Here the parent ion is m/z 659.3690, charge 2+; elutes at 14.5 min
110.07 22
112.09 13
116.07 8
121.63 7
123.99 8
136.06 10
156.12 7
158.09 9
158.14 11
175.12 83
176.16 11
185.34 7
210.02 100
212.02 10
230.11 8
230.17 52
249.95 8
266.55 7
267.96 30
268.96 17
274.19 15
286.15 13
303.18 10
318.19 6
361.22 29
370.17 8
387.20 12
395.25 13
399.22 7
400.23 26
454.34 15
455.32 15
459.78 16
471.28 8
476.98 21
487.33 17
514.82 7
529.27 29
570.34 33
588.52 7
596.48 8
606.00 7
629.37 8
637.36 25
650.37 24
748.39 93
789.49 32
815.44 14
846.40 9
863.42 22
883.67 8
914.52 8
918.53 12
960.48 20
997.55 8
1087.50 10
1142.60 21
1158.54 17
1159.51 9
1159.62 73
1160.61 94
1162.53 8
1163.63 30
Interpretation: K[TMT6plex]PDGSTVTQR [about even, 60%]; else [TMT6plex]-KPDGSTVTQR [less likely, 30%]
Labelled peaks (first sequence): 112.09 Imm-R-NH3 | 158.09 y1-NH3 | 175.12 y1 | 230.17 tag ion | 286.15 y2-NH3 | 303.18 y2 | 387.20 y3-NH3 | 399.22 b6-H2O++ | 455.32 b2 | 570.34 b3 | 650.37 parent-H2O++ | 748.39 y7 | 815.44 b6 | 846.40 y8-NH3 | 863.42 y8 | 914.52 b7 | 960.48 y9 | 997.55 b8-H2O

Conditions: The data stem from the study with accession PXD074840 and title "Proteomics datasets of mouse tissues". The sample was sourced from Mus musculus. Sample conditions: strain: C57BL/6N; sex: male and female mixed in TMT set. Protein cleavage by trypsin. Instrument = Orbitrap Exploris 240; fragmentation = HCD.